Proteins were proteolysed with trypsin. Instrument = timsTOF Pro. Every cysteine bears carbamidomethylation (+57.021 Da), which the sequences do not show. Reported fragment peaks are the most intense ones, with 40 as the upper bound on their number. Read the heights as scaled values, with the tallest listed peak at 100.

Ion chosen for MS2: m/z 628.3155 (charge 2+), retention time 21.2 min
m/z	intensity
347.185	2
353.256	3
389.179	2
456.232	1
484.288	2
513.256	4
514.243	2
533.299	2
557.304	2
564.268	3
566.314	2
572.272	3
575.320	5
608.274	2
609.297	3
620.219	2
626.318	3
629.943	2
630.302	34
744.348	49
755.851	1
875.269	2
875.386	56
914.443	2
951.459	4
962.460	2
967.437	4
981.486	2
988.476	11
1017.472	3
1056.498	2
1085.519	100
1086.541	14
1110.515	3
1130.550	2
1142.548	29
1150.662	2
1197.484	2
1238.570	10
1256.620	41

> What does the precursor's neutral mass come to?
The calculation (m/z − 1.00728) × 2 returns 1254.616 Da.

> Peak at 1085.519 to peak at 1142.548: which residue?
Between the peaks lies a gap of 57.029, matching glycine (G), for which the residue mass is 57.021.

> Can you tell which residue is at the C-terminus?
It is lysine (K).

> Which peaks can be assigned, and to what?
mz,ion
1085.519,y10
875.386,y8
744.348,y7
630.302,y6
1142.548,y11
988.476,y9
609.297,b6-NH3
626.318,b6
962.460,b10-H2O
347.185,y3

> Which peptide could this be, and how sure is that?
LGPIMNPGEAEK 99%

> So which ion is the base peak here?
m/z 1085.519: y10, the last 10 residues (PIMNPGEAEK), charge 1+.

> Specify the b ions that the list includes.
b6.